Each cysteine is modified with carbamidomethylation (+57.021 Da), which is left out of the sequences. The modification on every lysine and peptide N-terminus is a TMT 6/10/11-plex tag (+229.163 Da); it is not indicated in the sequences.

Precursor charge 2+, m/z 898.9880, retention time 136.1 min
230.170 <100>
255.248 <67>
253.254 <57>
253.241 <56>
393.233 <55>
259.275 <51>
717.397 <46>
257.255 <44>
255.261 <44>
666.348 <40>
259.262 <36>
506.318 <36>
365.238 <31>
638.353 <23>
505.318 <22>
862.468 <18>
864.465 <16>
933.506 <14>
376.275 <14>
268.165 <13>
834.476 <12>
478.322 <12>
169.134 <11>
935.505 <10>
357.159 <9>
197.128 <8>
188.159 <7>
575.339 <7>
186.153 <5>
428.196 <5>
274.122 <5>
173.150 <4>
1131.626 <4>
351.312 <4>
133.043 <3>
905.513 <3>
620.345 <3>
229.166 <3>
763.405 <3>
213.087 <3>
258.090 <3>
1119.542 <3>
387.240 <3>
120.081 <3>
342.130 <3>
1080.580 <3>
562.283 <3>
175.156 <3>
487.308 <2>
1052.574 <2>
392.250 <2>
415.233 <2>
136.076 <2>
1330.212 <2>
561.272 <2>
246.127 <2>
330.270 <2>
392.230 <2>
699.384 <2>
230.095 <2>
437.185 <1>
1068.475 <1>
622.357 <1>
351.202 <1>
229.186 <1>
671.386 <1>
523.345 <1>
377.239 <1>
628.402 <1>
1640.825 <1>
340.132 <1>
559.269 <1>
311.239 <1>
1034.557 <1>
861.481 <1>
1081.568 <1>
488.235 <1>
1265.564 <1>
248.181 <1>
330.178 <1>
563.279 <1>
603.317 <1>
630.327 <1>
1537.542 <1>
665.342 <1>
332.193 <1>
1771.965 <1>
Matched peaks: 230.170 cleaved tag, 393.233 b1, 717.397 y4, 666.348 b3, 506.318 b2, 365.238 a1, 638.353 a3, 505.318 y2, 862.468 b5, 864.465 y5, 933.506 b6, 376.275 y1, 268.165 int(PVA), 834.476 a5, 478.322 a2, 935.505 y6, 357.159 int(CPV), 428.196 int(CPVA), 1131.626 y8, 133.043 imm C(cam), 905.513 a6, 620.345 y3, 763.405 b4, 120.081 imm F, 342.130 int(PDE), 1080.580 b7, 487.308 y2-H2O, 1052.574 a7, 415.233 int(PVAF), 136.076 imm Y, 699.384 y4-H2O, 603.317 y3-NH3
Proposed sequence: YLCPVAFPDEK
Certainty: 0.99
PTMs: only the fixed ones
Calculated monoisotopic mass: 1795.9584 Da
Matched intensity: 52%
Protein's organism: Mytilus galloprovincialis
Measured neutral mass: 1795.961 Da
Order taken from the database: none

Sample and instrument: The sample derives from Mytilus galloprovincialis. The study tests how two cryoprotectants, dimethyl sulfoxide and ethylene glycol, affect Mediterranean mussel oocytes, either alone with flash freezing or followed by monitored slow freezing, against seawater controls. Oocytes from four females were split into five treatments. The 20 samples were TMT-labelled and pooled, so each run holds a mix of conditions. Experimental condition: material: oocytes; multiplexed conditions: seawater control, DMSO 1.5 M, ethylene glycol 1.5 M, each cryoprotectant with flash freezing or monitored slow freezing; fraction: 5. Protein digestion was performed with trypsin. Mass spectrometer used: LTQ Orbitrap Elite.